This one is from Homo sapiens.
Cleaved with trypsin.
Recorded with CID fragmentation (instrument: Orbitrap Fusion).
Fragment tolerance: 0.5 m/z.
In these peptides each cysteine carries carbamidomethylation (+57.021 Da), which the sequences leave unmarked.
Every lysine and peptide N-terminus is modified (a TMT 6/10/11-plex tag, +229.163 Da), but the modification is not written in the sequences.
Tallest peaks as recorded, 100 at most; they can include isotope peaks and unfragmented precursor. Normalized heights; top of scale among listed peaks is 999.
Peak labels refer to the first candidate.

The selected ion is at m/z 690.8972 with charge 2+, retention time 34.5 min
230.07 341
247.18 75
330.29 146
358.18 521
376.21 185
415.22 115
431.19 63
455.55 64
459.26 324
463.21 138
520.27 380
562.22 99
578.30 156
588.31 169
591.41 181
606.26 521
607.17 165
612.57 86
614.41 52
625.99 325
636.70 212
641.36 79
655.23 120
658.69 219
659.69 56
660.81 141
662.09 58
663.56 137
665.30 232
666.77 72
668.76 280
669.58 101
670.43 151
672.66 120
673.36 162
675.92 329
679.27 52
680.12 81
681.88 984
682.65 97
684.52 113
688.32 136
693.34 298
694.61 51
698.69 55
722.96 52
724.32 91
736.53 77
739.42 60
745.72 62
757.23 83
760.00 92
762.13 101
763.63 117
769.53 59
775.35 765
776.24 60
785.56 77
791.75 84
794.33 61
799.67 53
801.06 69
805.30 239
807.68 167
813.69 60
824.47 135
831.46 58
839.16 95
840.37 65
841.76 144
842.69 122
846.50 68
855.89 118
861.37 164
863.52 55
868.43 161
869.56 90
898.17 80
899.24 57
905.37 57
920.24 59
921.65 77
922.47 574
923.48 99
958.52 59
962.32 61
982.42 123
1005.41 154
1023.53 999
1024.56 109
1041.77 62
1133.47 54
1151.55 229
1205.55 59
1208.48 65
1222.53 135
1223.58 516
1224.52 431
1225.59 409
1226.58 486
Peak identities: 330.29: a1, 358.18: b1, 376.21: y1, 431.19: a2, 459.26: b2, 463.21: y2, 520.27: y3, 578.30: a3, 588.31: b3-H2O, 591.41: y4, 606.26: b3, 607.17: b3 M+1, 665.30: a4, 681.88: precursor-H2O++, 688.32: y5, 693.34: b4, 775.35: y6, 776.24: y6 M+1, 861.37: b6, 905.37: y7-NH3, 922.47: y7, 923.48: y7 M+1, 1005.41: b8, 1023.53: y8, 1024.56: y8 M+1
Putative peptide: QTFSPAGSK - confident
Modified residues: only the fixed ones
Chemical formula: C56[13C]8H103N13[15N]2O18
Calculated mass: 1379.7815 Da
Share of listed intensity explained: 44%
Bonds covered: 8 of 8
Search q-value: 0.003
Protein match: Laminin subunit alpha-5 (LAMA5, O15230)
Location: 2473-2481
Organism: Homo sapiens
Precursor neutral mass: 1379.780 Da
Order not shown by the fragments: none